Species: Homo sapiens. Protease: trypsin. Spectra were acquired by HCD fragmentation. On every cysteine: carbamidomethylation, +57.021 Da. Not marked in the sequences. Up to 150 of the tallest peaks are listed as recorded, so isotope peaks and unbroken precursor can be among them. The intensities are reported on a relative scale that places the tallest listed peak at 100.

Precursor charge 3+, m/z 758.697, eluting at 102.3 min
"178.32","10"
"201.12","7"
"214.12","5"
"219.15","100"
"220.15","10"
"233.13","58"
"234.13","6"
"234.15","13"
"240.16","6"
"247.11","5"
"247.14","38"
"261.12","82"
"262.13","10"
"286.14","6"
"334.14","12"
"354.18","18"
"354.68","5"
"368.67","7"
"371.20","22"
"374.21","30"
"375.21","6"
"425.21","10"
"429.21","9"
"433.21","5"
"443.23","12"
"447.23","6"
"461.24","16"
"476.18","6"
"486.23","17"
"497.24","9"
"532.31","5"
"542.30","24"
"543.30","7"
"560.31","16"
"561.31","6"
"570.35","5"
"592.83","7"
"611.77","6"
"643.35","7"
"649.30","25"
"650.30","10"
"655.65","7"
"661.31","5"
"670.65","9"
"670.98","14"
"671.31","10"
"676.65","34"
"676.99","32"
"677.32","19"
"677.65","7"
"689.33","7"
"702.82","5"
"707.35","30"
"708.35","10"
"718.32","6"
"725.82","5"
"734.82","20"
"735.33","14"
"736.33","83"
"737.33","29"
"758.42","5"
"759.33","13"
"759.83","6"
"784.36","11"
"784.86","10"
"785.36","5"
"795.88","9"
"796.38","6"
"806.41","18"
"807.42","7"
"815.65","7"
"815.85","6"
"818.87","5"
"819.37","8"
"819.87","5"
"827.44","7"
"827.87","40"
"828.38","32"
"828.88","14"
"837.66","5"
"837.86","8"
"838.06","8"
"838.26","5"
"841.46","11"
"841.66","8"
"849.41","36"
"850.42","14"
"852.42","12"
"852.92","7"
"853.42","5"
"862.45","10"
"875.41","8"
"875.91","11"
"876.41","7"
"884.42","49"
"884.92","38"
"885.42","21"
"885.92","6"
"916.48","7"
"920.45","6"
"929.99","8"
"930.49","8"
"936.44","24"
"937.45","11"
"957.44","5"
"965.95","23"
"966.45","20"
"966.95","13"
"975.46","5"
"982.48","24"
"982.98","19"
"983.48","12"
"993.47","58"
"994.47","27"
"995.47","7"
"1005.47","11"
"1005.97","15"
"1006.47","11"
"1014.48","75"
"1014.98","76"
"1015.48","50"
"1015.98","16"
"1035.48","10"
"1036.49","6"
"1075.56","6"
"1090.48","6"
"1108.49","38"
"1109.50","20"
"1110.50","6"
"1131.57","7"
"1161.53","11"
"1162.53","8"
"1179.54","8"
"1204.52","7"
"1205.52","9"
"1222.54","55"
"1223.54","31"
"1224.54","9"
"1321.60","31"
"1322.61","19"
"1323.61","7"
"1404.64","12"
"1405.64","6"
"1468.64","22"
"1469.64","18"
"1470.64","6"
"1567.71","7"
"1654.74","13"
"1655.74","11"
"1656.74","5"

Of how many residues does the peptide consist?
Residue count: 20.

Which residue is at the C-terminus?
It is lysine (K).

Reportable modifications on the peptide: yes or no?
Yes, record oxidation on M8 and deamidation on N11.

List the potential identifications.
VFPYISVM(ox)VNN(deam)GSLSYDHSK - almost certain

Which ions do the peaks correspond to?
201.12 (internal IS) | 214.12 (internal VN) | 219.15 (a2) | 220.15 (a2 isotope) | 233.13 (internal PY-CO) | 234.13 (internal PY-CO isotope) | 234.15 (y2) | 247.11 (internal VM(ox)) | 247.14 (b2) | 261.12 (internal PY) | 262.13 (internal PY isotope) | 334.14 (internal SVM(ox)) | 354.18 (y3-NH3) | 368.67 (y6++) | 371.20 (y3) | 374.21 (internal PYI) | 375.21 (internal PYI isotope) | 425.21 (y7++) | 433.21 (internal SVM(ox)V) | 447.23 (internal ISVM(ox)) | 461.24 (internal PYIS) | 476.18 (internal M(ox)VNN(deam)) | 486.23 (y4) | 497.24 (y9++) | 560.31 (internal PYISV) | 561.31 (internal PYISV isotope) | 611.77 (y11++) | 649.30 (y5) | 650.30 (y5 isotope) | 661.31 (y12++) | 676.65 (y18+++) | 676.99 (y18+++ isotope) | 677.32 (y18+++ 2nd isotope) | 677.65 (y18+++ 3rd isotope) | 702.82 (y13-CH4SO++) | 707.35 (internal PYISVM(ox)) | 708.35 (internal PYISVM(ox) isotope) | 718.32 (y6-H2O) | 725.82 (y13-H2O++) | 734.82 (y13++) | 735.33 (y13++ isotope) | 736.33 (y6) | 737.33 (y6 isotope) | 784.36 (y14++) | 784.86 (y14++ isotope) | 785.36 (y14++ 2nd isotope) | 795.88 (y15-CH4SO++) | 796.38 (y15-CH4SO++ isotope) | 818.87 (y15-H2O++) | 819.37 (y15-NH3++) | 819.87 (y15-NH3++ isotope) | 827.87 (y15++) | 828.38 (y15++ isotope) | 828.88 (y15++ 2nd isotope) | 849.41 (y7) | 850.42 (y7 isotope) | 852.42 (y16-CH4SO++) | 852.92 (y16-CH4SO++ isotope) | 853.42 (y16-CH4SO++ 2nd isotope) | 875.41 (y16-H2O++) | 875.91 (y16-NH3++) | 876.41 (y16-NH3++ isotope) | 884.42 (y16++) | 884.92 (y16++ isotope) | 885.42 (y16++ 2nd isotope) | 885.92 (y16++ 3rd isotope) | 936.44 (y8) | 937.45 (y8 isotope) | 957.44 (y17-NH3++) | 965.95 (y17++) | 966.45 (y17++ isotope) | 966.95 (y17++ 2nd isotope) | 975.46 (y9-H2O) | 982.48 (y18-CH4SO++) | 982.98 (y18-CH4SO++ isotope) | 983.48 (y18-CH4SO++ 2nd isotope) | 993.47 (y9) | 994.47 (y9 isotope) | 995.47 (y9 2nd isotope) | 1005.47 (y18-H2O++) | 1005.97 (y18-H2O++ isotope) | 1006.47 (y18-H2O++ 2nd isotope) | 1014.48 (y18++) | 1014.98 (y18++ isotope) | 1015.48 (y18++ 2nd isotope) | 1015.98 (y18++ 3rd isotope) | 1090.48 (y10-H2O) | 1108.49 (y10) | 1109.50 (y10 isotope) | 1110.50 (y10 2nd isotope) | 1204.52 (y11-H2O) | 1205.52 (y11-NH3) | 1222.54 (y11) | 1223.54 (y11 isotope) | 1224.54 (y11 2nd isotope) | 1321.60 (y12) | 1322.61 (y12 isotope) | 1323.61 (y12 2nd isotope) | 1404.64 (y13-CH4SO) | 1405.64 (y13-CH4SO isotope) | 1468.64 (y13) | 1469.64 (y13 isotope) | 1470.64 (y13 2nd isotope) | 1567.71 (y14) | 1654.74 (y15) | 1655.74 (y15 isotope) | 1656.74 (y15 2nd isotope)